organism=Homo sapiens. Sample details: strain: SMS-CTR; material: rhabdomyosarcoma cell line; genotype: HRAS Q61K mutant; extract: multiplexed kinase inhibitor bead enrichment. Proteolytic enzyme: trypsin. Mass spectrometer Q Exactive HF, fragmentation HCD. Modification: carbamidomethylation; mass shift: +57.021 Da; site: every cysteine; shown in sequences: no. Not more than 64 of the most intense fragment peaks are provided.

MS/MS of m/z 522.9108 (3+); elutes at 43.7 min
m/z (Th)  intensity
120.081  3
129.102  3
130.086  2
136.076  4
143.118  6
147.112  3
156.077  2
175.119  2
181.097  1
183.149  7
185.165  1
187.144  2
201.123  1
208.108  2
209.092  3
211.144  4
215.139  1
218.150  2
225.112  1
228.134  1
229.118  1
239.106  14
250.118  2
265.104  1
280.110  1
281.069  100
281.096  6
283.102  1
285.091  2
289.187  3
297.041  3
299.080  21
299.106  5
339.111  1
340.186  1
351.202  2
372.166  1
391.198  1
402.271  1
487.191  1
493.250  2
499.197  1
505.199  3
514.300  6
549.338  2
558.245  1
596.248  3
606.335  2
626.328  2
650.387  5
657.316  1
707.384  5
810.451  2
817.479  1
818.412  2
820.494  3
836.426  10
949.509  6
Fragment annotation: 136.076 = immonium Y, 156.077 = y1, 372.166 = b3, 499.197 = y4, 558.245 = b4, 596.248 = y5, 657.316 = b5
Interpretation: YAHWVVSQPPDMH
Confidence in the match: 0.75
Could also be: none of these [0.25]